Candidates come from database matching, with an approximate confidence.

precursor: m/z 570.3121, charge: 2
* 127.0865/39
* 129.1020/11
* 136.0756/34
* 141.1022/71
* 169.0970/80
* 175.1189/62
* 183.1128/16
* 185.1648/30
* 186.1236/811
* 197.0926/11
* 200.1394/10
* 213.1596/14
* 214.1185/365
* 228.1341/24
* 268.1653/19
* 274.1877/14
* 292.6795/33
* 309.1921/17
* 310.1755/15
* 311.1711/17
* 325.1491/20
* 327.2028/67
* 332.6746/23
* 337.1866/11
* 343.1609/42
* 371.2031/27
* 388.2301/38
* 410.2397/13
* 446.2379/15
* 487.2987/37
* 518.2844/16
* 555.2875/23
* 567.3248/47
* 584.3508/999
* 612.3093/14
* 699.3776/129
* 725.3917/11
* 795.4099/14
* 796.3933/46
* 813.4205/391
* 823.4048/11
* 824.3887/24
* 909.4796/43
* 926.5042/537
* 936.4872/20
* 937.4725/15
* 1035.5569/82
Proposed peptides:
* NVLNDPVNVR (almost certain)
Calculated mass: 1138.6095 Da
Protein match: Sucrase-isomaltase, intestinal (SI, P14410)
Location: 65-74
Neutral mass: 1138.610 Da
Order not shown by the fragments: N1-V2
Fragment matches:
584.3508 y5
186.1236 a2
926.5042 y8
813.4205 y7
214.1185 b2
699.3776 y6
327.2028 b3
175.1189 y1
567.3248 y5-NH3
796.3933 y7-NH3
909.4796 y8-NH3
343.1609 internal LND
388.2301 y3
487.2987 y4
292.6795 y5++
185.1648 internal VL-CO
371.2031 y3-NH3
228.1341 internal LN
309.1921 b3-H2O
311.1711 internal PVN
310.1755 b3-NH3
213.1596 internal VL
795.4099 y7-H2O
274.1877 y2
410.2397 internal PVNV
197.0926 b2-NH3
200.1394 internal LN-CO

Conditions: Species of origin: Homo sapiens. Sample details: clinical group: histologically normal; time: fetal; material: gut; extract: basic reversed-phase peptide fractionation; method: basic reversed-phase fractionation, LTQ Orbitrap Elite; fraction: 13. Dissociation method: HCD.